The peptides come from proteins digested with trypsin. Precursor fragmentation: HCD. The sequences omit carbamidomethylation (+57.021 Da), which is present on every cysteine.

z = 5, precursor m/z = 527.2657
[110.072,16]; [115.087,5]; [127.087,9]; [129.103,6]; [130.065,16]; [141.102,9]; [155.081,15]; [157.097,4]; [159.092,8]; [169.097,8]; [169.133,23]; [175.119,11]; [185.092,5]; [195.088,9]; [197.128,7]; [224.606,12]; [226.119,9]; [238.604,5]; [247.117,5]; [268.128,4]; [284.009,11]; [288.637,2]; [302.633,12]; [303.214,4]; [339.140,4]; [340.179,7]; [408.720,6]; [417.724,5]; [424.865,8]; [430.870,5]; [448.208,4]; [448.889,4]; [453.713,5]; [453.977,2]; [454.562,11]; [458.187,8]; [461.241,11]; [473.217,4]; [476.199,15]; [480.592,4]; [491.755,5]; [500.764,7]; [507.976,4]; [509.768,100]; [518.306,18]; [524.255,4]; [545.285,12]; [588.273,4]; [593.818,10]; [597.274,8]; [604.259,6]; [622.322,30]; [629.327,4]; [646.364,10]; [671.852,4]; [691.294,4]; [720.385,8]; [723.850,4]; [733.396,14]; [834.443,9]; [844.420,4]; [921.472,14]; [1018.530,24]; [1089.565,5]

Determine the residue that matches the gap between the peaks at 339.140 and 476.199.
Observed difference: 137.059. Matching residue: histidine (H). Residue mass: 137.059.

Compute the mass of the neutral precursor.
Applying (m/z − 1.00728) × 5 yields 2631.292 Da.

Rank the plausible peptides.
HGGSHQSSKWTPVGPAPSTSQSQKR
Probability correct: 0.99

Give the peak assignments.
immonium H = 110.072; int GP-CO = 127.087; int VG-CO = 129.103; int PA-CO = 141.102; int GP = 155.081; int VG = 157.097; immonium W = 159.092; int PA = 169.097; int PV-CO = 169.133; y(1) = 175.119; int PS = 185.092; b(2) = 195.088; int PV = 197.128; int GPA = 226.119; b(5)(2+) = 238.604; b(6)(2+) = 302.633; y(2) = 303.214; b(4) = 339.140; y(9)(3+) = 340.179; y(7)-H2O(2+) = 408.720; y(7)(2+) = 417.724; b(12)(3+) = 430.870; a(5) = 448.208; b(9)(2+) = 453.713; b(5)-H2O = 458.187; y(8)(2+) = 461.241; b(5) = 476.199; y(14)(3+) = 480.592; y(9)-H2O(2+) = 500.764; y(9)(2+) = 509.768; y(4) = 518.306; y(10)(2+) = 545.285; b(11)-H2O(2+) = 588.273; y(11)(2+) = 593.818; b(11)(2+) = 597.274; b(6) = 604.259; y(12)(2+) = 622.322; y(5) = 646.364; y(13)(2+) = 671.852; b(7) = 691.294; y(14)(2+) = 720.385; b(14)(2+) = 723.850; y(6) = 733.396; y(7) = 834.443; y(8) = 921.472; y(9) = 1018.530; y(10) = 1089.565

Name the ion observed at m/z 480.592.
For m/z 480.592, the assignment is y(14)(3+): the last 14 residues (PVGPAPSTSQSQKR), charge 3+.

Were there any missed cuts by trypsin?
2: after K9 and K24.